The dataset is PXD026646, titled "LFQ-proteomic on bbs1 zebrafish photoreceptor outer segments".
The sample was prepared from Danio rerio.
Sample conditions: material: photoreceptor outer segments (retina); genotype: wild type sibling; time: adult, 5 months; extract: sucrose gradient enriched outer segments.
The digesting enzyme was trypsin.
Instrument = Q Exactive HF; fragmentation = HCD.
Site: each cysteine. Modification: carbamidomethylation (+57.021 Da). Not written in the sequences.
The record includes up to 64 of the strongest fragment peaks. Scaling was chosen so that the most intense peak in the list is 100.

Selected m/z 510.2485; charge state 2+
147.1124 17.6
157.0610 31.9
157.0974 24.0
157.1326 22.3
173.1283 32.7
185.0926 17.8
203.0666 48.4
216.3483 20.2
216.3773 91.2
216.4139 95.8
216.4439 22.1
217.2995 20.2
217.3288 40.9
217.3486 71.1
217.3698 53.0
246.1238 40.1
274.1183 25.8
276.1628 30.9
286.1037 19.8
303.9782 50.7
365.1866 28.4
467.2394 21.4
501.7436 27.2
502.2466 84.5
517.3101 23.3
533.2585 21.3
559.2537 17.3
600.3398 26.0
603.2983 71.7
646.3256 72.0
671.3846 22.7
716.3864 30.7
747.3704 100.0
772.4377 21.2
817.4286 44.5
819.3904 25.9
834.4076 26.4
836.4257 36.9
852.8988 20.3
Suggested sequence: SDTLTPEEK
Probability: 99%
Mods: none
Calculated monoisotopic mass: 1018.4819 Da
Precursor mass error: +0.6 ppm
Matched intensity: 21%
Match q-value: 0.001
Source protein: Neuronal-specific septin-3 (septin3, A2BGU8)
Location: 221-229
Measured neutral mass: 1018.482 Da
Residues the ladder does not order: S1-D2, P6-E8
Peak identities: 147.1124 [y1+]; 203.0666 [b2+]; 286.1037 [b3-H2O+]; 502.2466 [y4+]; 603.2983 [y5+]; 716.3864 [y6+]; 817.4286 [y7+]